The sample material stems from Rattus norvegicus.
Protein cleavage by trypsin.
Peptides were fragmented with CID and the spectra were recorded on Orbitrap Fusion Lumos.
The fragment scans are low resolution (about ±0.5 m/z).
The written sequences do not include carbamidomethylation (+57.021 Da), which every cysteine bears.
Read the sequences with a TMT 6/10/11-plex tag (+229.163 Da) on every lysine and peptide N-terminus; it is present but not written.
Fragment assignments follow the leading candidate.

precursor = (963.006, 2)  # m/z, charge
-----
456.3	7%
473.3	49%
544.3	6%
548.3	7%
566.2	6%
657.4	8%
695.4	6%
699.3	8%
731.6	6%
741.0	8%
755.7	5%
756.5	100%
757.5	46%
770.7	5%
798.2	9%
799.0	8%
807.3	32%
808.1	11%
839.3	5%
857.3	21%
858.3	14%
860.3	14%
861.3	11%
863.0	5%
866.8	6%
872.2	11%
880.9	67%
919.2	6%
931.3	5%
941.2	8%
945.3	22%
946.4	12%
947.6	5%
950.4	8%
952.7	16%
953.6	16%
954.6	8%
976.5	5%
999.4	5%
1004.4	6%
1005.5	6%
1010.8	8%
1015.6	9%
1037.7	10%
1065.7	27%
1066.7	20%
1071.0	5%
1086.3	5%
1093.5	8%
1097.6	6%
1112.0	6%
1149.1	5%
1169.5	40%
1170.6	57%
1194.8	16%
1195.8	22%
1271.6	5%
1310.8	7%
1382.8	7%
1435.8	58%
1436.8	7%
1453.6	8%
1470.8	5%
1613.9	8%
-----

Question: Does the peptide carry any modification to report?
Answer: No, nothing to report.

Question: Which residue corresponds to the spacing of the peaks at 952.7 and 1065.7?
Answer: The difference is 113.0, which corresponds to leucine or isoleucine (L/I), residue mass 113.1.

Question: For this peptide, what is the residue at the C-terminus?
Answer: Phenylalanine, written F.

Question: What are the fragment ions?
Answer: 756.5 is b5, 757.5 is b5 13C, 1169.5 is y10, 1065.7 is b8, 1066.7 is b8 13C, 952.7 is b7, 1194.8 is b9, 860.3 is y7, 1037.7 is a8, 657.4 is b4, 456.3 is b2, 1382.8 is y12

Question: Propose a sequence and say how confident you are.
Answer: ILSNVPVIEDSTDFF 99%

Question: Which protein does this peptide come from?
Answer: 10-formyltetrahydrofolate dehydrogenase (Aldh1l2, A0A8I5ZRH3), residues 355 to 369 (not unique: other genes encoding it, 1).

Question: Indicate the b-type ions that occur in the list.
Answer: b2, b4, b5, b7, b8 and b9.